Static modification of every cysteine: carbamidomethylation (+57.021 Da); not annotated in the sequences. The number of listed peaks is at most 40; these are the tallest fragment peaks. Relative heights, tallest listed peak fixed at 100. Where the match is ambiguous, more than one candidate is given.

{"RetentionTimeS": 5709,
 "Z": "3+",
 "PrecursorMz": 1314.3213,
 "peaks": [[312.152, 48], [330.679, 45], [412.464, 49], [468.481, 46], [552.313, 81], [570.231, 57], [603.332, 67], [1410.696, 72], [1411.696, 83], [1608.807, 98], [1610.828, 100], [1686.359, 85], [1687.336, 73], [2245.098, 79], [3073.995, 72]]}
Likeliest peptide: [Gln->pyro-Glu]-QDIETPGLANVAATVMNLHGFVAPSDYETSLIEVVEK, probability 0.60; another sequence or form, probability 0.40
Observed mass: 3939.942 Da
Fragment matches:
  312.152 a3
  552.313 internal PGLANV
  570.231 b5
  603.332 y5
  1410.696 y26(2+)
  1608.807 y14
  1686.359 y32(2+)
  2245.098 b22-NH3

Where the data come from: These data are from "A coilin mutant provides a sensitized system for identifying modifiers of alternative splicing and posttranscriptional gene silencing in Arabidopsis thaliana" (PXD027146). This one is from Arabidopsis thaliana. Recorded for this sample: strain: Col-0; material: seedlings; time: 2 weeks old. Digestion was done with trypsin. Measured on Q Exactive (HCD).